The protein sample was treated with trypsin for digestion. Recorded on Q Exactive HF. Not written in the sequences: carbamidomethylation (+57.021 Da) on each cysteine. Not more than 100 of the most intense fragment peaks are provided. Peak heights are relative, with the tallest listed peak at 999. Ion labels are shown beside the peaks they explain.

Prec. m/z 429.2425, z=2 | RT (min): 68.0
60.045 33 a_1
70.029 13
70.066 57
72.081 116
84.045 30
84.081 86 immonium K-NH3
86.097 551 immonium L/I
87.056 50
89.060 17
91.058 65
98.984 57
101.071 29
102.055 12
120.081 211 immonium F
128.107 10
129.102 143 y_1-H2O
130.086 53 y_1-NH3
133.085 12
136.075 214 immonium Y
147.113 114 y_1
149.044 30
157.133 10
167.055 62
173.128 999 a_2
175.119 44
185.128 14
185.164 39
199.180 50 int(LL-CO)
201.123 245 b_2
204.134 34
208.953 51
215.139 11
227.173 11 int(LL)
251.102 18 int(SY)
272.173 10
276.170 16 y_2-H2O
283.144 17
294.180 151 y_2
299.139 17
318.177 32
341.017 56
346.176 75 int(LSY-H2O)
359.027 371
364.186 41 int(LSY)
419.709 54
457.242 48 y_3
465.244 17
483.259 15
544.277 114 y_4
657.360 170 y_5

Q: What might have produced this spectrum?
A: SLLSYFK
Confidence: 99%

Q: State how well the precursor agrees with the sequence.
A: The calculated m/z is 429.2420, so the error is +1.2 ppm.